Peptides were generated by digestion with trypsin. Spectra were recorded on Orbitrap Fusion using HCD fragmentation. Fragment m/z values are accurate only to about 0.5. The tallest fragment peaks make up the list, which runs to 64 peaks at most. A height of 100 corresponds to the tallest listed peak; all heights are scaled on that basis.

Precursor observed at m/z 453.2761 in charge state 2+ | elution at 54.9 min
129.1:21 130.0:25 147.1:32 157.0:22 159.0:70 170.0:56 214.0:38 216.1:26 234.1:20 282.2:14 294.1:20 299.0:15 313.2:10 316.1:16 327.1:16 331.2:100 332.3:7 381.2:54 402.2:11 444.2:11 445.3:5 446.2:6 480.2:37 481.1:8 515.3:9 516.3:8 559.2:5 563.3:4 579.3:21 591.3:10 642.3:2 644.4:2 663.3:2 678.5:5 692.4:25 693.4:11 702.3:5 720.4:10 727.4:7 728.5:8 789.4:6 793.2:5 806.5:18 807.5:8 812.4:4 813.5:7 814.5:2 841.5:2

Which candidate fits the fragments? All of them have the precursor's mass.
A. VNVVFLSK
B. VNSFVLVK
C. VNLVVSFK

Candidate C. Matching the b and y ions to the spectrum gives 7 for A, 4 for B and 9 for C.

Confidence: 99%
Ion assignments:
147.1  y1
294.1  y2
381.2  y3
480.2  y4
579.3  y5
692.4  y6
806.5  y7
214.0  b2
327.1  b3
129.1  y1-H2O
130.0  y1-NH3
789.4  y7-NH3
299.0  a3
444.2  p-H2O^2
481.1  y4 M+1
693.4  y6 M+1
807.5  y7 M+1